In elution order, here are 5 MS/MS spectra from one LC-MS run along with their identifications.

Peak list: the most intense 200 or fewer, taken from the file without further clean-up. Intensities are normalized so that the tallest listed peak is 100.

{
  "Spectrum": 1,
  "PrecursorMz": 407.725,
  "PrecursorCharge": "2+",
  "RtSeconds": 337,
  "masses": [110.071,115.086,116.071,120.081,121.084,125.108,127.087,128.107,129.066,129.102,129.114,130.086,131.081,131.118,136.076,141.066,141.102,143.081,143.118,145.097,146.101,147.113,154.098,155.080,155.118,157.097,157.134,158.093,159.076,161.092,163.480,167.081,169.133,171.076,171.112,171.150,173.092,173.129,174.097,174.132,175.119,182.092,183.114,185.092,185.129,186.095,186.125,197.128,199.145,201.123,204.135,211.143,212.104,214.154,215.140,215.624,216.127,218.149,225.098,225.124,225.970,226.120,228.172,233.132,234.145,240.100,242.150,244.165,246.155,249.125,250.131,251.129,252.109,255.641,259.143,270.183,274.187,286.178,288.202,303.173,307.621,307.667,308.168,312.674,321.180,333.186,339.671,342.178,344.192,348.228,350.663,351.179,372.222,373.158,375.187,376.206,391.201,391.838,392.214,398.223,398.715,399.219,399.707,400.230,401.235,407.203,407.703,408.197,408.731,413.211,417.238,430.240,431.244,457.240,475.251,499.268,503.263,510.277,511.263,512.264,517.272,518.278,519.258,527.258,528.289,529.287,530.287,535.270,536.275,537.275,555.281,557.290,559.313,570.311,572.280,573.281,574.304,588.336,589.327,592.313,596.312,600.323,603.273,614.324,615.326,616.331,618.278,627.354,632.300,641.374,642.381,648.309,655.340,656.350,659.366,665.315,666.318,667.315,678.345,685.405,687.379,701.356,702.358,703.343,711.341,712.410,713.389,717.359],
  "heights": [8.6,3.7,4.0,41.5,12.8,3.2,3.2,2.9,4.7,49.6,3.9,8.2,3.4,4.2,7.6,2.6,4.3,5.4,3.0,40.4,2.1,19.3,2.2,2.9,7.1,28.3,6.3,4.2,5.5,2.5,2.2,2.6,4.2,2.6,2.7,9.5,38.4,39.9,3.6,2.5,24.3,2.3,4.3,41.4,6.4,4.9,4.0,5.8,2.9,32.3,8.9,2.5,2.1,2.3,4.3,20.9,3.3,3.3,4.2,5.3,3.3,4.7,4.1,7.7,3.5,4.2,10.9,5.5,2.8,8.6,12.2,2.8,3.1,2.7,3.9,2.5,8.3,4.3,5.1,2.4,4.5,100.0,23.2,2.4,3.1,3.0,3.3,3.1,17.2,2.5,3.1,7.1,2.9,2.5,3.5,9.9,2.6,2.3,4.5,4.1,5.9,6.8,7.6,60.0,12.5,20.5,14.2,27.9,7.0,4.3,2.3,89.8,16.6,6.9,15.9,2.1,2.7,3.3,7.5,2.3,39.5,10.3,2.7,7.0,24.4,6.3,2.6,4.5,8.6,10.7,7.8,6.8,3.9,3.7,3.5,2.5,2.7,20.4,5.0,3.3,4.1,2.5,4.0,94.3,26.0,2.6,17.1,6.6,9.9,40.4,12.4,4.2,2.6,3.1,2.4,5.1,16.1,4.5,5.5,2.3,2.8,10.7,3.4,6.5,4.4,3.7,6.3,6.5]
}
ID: LSPSPSAR (high)
Mods: none
Chemical formula: C34H59N11O12
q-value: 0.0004
Observed mass: 813.435 Da
Fragment assignments:
- 307.667: y6^2
- 614.324: y6
- 430.240: y4
- 173.129: a2
- 517.272: y5
- 201.123: b2
- 615.326: y6 13C
- 175.119: y1
- 308.168: y6^2 13C
- 215.624: y4^2
- 431.244: y4 13C
- 701.356: y7
- 518.278: y5 13C
- 351.179: y7^2
- 398.715: precursor-18^2
- 183.114: b2-18
- 413.211: y4-17
- 158.093: y1-17
- 596.312: y6-18
- 259.143: y5^2
- 129.114: imm. R
- 702.358: y7 13C
- 216.127: y4^2 13C
- 342.178: y7-18^2
- 333.186: y3
- 246.155: y2
- 616.331: y6 13C2
- 174.132: a2 13C
- 270.183: a3

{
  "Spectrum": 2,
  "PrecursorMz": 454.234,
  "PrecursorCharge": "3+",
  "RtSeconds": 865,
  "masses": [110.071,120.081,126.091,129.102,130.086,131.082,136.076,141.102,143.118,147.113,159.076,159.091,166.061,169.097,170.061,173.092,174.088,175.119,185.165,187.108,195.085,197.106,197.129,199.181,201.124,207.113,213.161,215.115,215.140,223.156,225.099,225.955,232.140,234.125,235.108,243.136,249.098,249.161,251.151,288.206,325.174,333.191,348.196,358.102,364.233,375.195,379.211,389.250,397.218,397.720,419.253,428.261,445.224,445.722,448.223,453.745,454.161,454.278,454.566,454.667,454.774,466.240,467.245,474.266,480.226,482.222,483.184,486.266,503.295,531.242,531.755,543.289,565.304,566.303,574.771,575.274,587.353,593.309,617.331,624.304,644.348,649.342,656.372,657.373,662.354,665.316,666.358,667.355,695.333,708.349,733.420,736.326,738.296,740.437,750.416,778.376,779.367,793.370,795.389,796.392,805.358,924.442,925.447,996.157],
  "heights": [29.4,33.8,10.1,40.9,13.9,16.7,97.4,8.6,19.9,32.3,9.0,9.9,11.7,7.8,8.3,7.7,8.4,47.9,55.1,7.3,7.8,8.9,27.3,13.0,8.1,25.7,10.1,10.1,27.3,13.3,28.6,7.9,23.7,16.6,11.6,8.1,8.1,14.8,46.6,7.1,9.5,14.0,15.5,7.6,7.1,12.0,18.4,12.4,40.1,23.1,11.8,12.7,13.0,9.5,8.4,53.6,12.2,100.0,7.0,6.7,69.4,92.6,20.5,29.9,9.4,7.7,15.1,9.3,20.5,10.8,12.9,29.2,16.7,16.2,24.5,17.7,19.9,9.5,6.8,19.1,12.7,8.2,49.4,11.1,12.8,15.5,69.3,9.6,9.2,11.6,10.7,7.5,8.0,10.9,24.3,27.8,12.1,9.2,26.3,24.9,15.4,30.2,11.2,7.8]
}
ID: LVSHEETVSFGR (high)
Mods: none
Chemical formula: C59H93N17O20
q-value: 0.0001
Source protein: HMG box-containing protein 1 (hbp1, A0A8D3ACP8)
Observed mass: 1359.680 Da
Fragment assignments:
- 466.240: y4
- 666.358: y6
- 185.165: a2
- 175.119: y1
- 120.081: imm. F
- 924.442: y8
- 110.071: imm. H
- 778.376: b7-18
- 795.389: y7
- 796.392: y7 13C
- 574.771: y10^2
- 232.140: y2
- 467.245: y4 13C
- 624.304: y11^2
- 379.211: y3
- 575.274: y10^2 13C
- 565.304: y5
- 483.184: internal-SHEE
- 925.447: y8 13C
- 215.115: y2-17
- 213.161: b2
- 667.355: y6 13C
- 325.174: y6-17^2
- 695.333: b6
- 448.223: b8^2
- 649.342: y6-17

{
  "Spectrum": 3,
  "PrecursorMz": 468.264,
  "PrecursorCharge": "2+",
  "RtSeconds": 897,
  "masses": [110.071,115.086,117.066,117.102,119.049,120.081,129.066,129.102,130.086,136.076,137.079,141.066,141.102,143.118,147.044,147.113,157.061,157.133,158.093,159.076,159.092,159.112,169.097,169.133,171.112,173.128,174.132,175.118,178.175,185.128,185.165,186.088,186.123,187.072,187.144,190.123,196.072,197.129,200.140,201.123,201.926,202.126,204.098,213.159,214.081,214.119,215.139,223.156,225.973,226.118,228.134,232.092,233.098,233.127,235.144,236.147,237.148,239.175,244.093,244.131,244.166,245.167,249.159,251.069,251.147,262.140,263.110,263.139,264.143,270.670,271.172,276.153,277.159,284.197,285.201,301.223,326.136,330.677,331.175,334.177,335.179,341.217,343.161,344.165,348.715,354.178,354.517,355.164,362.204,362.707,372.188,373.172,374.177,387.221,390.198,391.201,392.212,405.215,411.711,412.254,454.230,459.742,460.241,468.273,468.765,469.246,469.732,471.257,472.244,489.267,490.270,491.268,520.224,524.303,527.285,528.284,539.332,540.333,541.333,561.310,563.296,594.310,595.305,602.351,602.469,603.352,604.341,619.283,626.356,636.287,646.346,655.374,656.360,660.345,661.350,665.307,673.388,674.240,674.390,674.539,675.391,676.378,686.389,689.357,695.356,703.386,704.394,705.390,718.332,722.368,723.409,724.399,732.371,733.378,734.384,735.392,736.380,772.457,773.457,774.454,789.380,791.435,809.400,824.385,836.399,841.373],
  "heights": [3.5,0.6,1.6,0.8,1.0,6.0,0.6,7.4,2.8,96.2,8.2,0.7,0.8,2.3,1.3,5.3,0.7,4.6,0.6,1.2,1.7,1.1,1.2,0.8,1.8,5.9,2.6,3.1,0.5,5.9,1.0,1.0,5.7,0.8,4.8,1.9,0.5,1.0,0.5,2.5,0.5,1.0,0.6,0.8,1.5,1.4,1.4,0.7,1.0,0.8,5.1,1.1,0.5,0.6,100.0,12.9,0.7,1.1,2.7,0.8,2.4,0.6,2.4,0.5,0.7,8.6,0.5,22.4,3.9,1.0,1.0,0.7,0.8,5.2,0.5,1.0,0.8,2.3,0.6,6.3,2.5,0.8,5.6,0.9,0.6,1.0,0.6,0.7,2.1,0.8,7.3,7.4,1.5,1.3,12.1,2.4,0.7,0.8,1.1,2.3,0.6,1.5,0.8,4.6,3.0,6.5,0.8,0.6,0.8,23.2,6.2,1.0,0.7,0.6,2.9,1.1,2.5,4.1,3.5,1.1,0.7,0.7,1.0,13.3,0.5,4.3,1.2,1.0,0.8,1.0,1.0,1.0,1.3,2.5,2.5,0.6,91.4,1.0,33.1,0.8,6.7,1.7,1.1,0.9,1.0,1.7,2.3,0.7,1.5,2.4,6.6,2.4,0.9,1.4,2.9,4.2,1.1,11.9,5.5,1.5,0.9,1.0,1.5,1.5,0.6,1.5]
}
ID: YVAIVQDK (high)
Mods: none
Chemical formula: C43H70N10O13
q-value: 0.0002
Observed mass: 934.513 Da
Fragment assignments:
- 235.144: a2
- 136.076: imm. Y
- 673.388: y6
- 674.390: y6 13C
- 489.267: y4
- 263.139: b2
- 602.351: y5
- 236.147: a2 13C
- 390.198: y3
- 772.457: y7
- 262.140: y2
- 137.079: imm. Y 13C
- 129.102: y1-18
- 373.172: y3-17
- 372.188: y3-18
- 675.391: y6 13C2
- 334.177: b3
- 490.270: y4 13C
- 185.128: internal-AI
- 343.161: internal-VQD
- 773.457: y7 13C
- 147.113: y1
- 284.197: internal-VAI
- 228.134: internal-VQ
- 157.133: internal-AI-28
- 603.352: y5 13C
- 264.143: b2 13C
- 130.086: y1-17
- 244.093: internal-QD
- 335.179: b3 13C
- 391.201: y3 13C
- 412.254: internal-AIVQ
- 143.118: internal-VA-28
- 171.112: internal-VA
- 374.177: y3-17 13C
- 774.454: y7 13C2
- 656.360: y6-17
- 185.165: internal-IV-28
- 491.268: y4 13C2
- 655.374: y6-18
- 344.165: internal-VQD 13C
- 244.131: y2-18
- 213.159: internal-IV
- 472.244: y4-17
- 341.217: internal-IVQ
- 237.148: a2 13C2
- 471.257: y4-18
- 285.201: internal-VAI 13C
- 200.140: internal-VQ-28

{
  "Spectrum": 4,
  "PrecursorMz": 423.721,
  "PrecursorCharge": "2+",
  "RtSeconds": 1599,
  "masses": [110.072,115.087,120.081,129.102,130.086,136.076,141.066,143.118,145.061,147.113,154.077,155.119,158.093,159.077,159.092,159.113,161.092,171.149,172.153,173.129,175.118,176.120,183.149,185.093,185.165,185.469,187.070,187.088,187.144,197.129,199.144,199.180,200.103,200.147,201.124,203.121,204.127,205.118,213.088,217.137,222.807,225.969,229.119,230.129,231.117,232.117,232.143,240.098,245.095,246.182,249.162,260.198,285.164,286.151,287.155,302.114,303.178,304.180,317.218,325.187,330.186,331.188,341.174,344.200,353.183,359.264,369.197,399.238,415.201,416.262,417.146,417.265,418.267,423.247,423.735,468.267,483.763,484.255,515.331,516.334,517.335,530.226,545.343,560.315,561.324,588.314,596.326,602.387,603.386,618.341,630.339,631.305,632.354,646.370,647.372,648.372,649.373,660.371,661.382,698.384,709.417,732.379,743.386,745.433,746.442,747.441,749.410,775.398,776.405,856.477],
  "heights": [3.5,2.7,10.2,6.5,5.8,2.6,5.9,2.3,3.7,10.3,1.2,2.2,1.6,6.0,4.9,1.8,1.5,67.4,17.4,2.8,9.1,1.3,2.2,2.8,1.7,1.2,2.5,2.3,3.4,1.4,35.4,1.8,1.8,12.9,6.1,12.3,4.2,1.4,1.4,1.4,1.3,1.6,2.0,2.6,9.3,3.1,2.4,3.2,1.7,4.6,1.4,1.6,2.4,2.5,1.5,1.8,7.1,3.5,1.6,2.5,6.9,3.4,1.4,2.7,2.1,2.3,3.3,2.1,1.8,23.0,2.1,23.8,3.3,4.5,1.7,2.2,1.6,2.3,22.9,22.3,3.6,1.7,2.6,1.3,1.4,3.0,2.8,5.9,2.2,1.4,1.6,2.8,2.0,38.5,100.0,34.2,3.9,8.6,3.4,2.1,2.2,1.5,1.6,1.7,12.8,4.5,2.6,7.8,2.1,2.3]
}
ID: ADDWLVK (fairly high)
Mods: none
Chemical formula: C39H59N9O12
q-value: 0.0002
Observed mass: 845.427 Da
Fragment assignments:
- 147.113: y1
- 660.371: y5
- 775.398: y6
- 129.102: y1-18
- 159.077: a2
- 130.086: y1-17
- 159.092: imm. W
- 246.182: y2
- 545.343: y4
- 187.070: b2
- 359.264: y3
- 776.405: y6 13C
Likely also present: VVMVLAGR (2+), giving y1 175.118, b2 199.144, y3 303.178, b3 330.186, y4 416.262, y5 515.331, y6 646.370, y7 745.433

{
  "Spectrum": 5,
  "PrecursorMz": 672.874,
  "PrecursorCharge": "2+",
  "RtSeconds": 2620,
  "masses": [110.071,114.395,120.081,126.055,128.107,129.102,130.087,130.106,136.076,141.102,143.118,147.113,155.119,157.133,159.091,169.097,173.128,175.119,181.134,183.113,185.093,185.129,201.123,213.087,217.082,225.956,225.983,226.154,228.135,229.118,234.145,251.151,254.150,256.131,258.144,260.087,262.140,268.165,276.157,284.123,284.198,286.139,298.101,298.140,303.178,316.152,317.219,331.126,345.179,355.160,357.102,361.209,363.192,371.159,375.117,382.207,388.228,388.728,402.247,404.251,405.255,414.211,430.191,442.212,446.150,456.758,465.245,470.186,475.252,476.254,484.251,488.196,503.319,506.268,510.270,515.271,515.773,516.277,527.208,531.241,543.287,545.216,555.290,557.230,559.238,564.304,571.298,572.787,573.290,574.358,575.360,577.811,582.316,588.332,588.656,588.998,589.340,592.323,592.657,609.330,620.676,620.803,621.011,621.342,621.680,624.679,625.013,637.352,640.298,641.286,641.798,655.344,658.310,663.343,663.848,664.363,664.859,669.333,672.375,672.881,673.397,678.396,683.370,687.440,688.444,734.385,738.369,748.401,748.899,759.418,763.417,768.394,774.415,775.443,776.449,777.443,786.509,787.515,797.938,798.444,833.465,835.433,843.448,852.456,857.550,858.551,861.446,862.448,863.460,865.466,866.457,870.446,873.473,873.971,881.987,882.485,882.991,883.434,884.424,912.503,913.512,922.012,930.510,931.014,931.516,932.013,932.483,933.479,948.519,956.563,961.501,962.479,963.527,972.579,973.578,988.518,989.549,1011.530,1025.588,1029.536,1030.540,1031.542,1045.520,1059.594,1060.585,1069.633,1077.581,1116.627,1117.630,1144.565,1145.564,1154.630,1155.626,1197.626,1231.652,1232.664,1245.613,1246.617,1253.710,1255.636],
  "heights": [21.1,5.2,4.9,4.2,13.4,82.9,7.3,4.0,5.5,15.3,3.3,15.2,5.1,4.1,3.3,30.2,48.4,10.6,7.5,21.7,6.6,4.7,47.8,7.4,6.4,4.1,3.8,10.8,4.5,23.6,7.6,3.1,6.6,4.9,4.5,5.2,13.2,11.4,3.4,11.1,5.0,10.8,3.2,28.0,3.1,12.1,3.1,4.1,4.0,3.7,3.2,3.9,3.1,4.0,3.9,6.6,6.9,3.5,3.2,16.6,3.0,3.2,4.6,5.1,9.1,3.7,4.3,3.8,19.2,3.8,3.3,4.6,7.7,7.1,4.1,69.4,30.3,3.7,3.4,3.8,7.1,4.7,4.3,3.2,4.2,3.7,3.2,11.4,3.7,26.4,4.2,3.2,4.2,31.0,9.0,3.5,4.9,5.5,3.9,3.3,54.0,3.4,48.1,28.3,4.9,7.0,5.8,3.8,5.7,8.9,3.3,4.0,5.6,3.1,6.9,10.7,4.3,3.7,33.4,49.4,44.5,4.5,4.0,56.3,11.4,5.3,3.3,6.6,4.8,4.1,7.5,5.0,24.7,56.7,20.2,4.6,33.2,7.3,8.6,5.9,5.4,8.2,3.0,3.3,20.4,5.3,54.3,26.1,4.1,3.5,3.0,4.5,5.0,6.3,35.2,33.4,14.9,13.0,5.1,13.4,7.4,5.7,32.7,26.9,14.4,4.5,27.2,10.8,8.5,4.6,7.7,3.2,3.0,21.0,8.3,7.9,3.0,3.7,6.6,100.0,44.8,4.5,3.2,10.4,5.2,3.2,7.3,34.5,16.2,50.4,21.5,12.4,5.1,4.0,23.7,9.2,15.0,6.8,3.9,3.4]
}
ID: LDGSDAVIAVSGIK (high)
Mods: none
Chemical formula: C58H101N15O21
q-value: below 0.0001
Observed mass: 1343.733 Da
Fragment assignments:
- 129.102: y1-18
- 687.440: y7
- 201.123: a2
- 1116.627: y12
- 786.509: y8
- 574.358: y6
- 1231.652: y13
- 229.118: b2
- 972.579: y10
- 857.550: y9
- 404.251: y4
- 1117.630: y12 13C
- 147.113: y1
- 688.444: y7 13C
- 286.139: b3
- 664.363: precursor-17^2
- 1059.594: y11
- 1232.664: y13 13C
- 973.578: y10 13C
- 503.319: y5
- 787.515: y8 13C
- 130.087: y1-17
- 640.298: b7-18
- 658.310: b7
- 858.551: y9 13C
- 260.087: internal-DGS
- 284.198: internal-AVI
- 488.196: b5
- 258.144: a3
- 664.859: precursor-17^2 13C
- 559.238: b6
- 575.360: y6 13C
- 331.126: internal-GSDA
- 130.106: y1-18 13C
- 375.117: internal-DGSD
- 531.241: a6
- 470.186: b5-18
- 355.160: b4-18
- 317.219: y3
- 405.255: y4 13C
Likely also present: VTDPASWINVDK (2+), giving y2 262.140, b3 316.152, y3 361.209, y4 475.252, y5 588.332, y6 774.415, y7 861.446, y8 932.483, y9 1029.536, y10 1144.565, y11 1245.613

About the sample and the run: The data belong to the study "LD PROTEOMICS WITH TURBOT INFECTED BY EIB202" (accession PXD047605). The sample under study is from Scophthalmus maximus. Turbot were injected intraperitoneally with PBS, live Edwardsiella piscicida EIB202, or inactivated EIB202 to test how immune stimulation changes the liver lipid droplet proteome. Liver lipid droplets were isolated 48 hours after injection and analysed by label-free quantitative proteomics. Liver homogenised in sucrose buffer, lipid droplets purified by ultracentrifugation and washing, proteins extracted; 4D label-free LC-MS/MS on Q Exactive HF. Recorded for this sample: material: liver lipid droplets; time: 48 hours post-injection; treatment: PBS injection (control). Digestion enzyme: trypsin. Acquisition: HCD on Q Exactive HF.